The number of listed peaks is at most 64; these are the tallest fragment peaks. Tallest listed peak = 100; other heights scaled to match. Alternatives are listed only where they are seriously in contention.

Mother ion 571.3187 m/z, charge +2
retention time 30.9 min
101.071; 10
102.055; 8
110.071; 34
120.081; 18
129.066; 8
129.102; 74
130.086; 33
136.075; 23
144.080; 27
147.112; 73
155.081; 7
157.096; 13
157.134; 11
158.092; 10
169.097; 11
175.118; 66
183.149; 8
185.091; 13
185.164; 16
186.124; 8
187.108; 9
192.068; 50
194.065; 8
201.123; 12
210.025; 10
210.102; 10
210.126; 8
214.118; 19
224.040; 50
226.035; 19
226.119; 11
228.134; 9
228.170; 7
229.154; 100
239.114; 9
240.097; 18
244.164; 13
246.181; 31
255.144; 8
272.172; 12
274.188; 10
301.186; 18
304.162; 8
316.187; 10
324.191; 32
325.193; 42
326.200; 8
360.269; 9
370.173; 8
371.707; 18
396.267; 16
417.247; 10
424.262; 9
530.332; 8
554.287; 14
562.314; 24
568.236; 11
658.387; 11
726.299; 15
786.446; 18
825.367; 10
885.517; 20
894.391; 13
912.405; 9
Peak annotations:
y1 +R 175.118
y2 +E 304.162
y3 +L 417.247
y4 +L 530.332
y5 +Q 658.387
y6 +Q 786.446
y7 +V 885.517
y1-NH3 158.092
b2-H2O 239.114
b2-NH3 240.097
a1 101.071
precursor-H2O++ 562.314
E immonium 102.055
Top candidate: QQVQQLLER (confidence 0.99)
Mods: none; Molecular formula: C48H84N16O16; Explained intensity: 18%; Backbone bonds with an ion: 7 of 8; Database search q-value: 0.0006; Measured neutral mass: 1140.623 Da

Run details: Enzymatic digestion was performed using trypsin. Data were collected on Q Exactive HF.